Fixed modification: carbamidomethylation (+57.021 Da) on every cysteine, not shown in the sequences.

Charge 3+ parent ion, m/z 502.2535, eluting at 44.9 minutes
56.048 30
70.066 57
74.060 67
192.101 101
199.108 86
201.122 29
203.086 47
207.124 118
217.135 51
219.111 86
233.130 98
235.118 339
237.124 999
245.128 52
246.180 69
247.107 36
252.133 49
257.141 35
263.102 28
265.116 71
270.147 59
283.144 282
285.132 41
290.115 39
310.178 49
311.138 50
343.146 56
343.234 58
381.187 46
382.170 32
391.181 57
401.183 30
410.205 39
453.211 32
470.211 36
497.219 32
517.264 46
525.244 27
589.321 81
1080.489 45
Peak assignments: 74.06 -> y1^2 +K, 310.18 -> y2 +Y, 199.11 -> b2 +PT, 270.15 -> b3 +A, 401.18 -> b4 +M, 252.13 -> b3-18, 470.21 -> b5-18, 70.07 -> imm P
Call: PTAMSALSDLHAYK [low]
Measured neutral mass: 1503.739 Da

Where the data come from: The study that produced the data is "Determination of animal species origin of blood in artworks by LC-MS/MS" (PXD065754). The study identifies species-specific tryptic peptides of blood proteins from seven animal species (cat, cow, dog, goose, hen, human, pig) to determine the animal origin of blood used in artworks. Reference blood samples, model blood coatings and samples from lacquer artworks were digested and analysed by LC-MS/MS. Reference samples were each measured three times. Sample details: extract: tryptic peptide digest. enzyme=trypsin. The data come from timsTOF HT.